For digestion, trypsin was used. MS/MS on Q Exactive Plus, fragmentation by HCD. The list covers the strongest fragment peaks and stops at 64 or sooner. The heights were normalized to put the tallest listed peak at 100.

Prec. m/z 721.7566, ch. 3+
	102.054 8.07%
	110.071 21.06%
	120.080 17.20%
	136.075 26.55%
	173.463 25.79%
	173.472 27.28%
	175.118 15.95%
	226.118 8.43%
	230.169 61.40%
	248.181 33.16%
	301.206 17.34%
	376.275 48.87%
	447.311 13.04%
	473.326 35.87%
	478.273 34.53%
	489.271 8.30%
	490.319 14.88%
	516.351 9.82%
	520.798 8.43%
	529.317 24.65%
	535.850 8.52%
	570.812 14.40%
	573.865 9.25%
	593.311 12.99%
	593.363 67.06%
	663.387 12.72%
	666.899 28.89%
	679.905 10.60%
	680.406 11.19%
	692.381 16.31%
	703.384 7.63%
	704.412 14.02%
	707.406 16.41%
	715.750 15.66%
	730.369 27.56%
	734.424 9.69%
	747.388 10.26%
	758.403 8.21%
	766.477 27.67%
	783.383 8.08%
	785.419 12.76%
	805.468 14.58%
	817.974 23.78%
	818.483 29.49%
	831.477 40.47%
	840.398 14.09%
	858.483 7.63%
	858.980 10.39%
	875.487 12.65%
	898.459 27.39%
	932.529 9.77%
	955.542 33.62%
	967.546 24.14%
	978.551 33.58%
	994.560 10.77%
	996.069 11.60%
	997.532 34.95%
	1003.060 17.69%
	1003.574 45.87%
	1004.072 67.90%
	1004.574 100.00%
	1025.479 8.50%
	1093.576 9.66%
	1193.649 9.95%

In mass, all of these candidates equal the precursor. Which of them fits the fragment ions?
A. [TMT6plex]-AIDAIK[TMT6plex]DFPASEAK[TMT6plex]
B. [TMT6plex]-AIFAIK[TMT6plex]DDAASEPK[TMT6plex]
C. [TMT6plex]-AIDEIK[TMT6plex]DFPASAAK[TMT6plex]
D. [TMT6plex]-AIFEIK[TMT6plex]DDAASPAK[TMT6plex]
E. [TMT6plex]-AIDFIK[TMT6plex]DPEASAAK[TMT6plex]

Candidate A, [TMT6plex]-AIDAIK[TMT6plex]DFPASEAK[TMT6plex]. Per candidate, the matched b and y ions number 15 for A, 6 for B, 7 for C, 5 for D and 10 for E.

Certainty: secure, 99%
Fragment annotation: {"376.28": "y1", "447.31": "y2", "663.39": "y4", "734.42": "y5", "831.48": "y6", "978.55": "y7", "1093.58": "y8", "817.97": "y11 2+", "875.49": "y12 2+", "301.21": "b1", "529.32": "b3", "535.85": "b6 2+", "593.36": "b7 2+", "666.90": "b8 2+", "858.98": "b12 2+", "715.75": "prec-H2O 3+", "102.05": "imm(E)", "120.08": "imm(F)", "230.17": "whole tag", "818.48": "y11 2+ iso1"}